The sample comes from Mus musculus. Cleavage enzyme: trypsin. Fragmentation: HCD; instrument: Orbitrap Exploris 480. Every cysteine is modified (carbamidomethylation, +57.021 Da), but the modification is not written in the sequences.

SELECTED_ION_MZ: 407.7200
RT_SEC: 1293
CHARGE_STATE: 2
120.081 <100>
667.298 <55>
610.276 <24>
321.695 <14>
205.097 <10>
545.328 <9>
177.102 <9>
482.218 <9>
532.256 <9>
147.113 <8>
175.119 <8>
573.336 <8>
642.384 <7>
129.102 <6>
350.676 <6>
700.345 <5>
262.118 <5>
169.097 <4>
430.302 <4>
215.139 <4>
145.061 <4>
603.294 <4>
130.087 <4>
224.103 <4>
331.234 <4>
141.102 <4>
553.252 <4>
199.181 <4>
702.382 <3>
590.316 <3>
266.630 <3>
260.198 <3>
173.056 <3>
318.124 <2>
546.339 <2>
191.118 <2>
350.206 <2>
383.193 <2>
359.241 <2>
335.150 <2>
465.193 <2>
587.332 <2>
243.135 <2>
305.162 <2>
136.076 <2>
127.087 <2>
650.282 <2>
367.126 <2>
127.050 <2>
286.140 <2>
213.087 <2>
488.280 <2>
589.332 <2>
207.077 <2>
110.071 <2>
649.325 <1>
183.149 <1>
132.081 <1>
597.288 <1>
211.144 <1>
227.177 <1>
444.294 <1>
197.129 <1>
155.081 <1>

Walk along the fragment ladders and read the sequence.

The precursor, m/z 407.7200 with charge state 2+, has neutral mass 813.425 Da.

Reading from the C-terminal end, the y series starts at water plus a proton (19.018):
y1 147.113: +128.095 = K
y2 260.198: +113.085 = L/I
y3 331.234: +71.036 = A
y4 430.302: +99.068 = V
y5 545.328: +115.026 = D
y6 642.384: +97.056 = P
Last y -> MH+ (whole peptide): 172.05 = a gap (could be D + G, in either order)

Partial sequence: {172.05}PDVALK. L = Leu or Ile.

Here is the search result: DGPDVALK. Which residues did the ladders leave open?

Gap 172.05 -> DG (172.048)
Calculated mass 813.423 Da; observed 813.425 Da.

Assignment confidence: 0.99
Peak identities:
ion	m/z
y1-H2O	129.10
y1-NH3	130.09
a2	145.06
y1	147.11
b2	173.06
y2	260.20
y6++	321.70
y3	331.23
y7++	350.21
b4-H2O	367.13
y4	430.30
y5	545.33
y6	642.38